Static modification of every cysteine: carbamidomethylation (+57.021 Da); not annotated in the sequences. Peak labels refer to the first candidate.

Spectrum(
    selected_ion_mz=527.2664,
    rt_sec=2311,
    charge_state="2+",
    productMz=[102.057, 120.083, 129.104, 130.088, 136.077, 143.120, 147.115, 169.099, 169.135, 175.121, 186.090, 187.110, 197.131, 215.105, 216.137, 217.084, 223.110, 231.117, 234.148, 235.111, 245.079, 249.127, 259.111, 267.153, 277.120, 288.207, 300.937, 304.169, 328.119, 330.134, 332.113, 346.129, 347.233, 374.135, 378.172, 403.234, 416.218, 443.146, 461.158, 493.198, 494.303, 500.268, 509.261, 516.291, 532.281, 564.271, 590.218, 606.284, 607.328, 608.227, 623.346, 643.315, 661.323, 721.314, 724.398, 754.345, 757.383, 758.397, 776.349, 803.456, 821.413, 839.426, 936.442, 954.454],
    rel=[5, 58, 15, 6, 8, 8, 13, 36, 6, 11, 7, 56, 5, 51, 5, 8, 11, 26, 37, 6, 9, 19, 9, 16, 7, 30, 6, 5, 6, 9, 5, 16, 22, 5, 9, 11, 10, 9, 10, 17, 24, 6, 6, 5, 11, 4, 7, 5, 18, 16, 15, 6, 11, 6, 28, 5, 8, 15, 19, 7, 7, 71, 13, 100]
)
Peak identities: y1 +K at 147.115; y2 +S at 234.148; y3 +I at 347.233; y4 +F at 494.303; y5 +E at 623.346; y6 +T at 724.398; y7 +D at 839.426; y8 +D at 954.454; b2 +VD at 215.105; b3 +D at 330.134; y1-18 at 129.104; y1-17 at 130.088; y2-18 at 216.137; y7-18 at 821.413; y8-18 at 936.442; a2 at 187.110; internal DT at 217.084; internal DTE-18 at 328.119; internal DDT at 332.113; internal DTE at 346.129; internal TEF at 378.172; internal DDTE at 461.158; internal DTEF at 493.198; Imm-E at 102.057; Imm-F at 120.083
Top candidate: VDDTEFISK
Confidence in the match: confident
Modifications: none; Monoisotopic mass: 1052.5026 Da; Bond coverage: 8 of 8; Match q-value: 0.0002; Source protein: Sn-glycerol-3-phosphate ABC transporter ATP-binding protein UgpC (ugpC, A0AAW9JZV2); Neutral mass: 1052.518 Da
Likely co-fragmented peptide: EFDEEDLR/2 at m/z 526.74, with y1 at 175.121; b2 at 277.120; y2 at 288.207; y3 at 403.234; y4 at 532.281; y5 at 661.323; y6 at 776.349

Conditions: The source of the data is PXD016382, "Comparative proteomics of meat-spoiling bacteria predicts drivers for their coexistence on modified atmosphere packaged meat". Sample conditions: material: bacterial cells; medium: meat simulation medium; time: exponential growth phase. Peptides were produced with trypsin as the protease. Fragmentation: HCD; instrument: Q Exactive HF-X.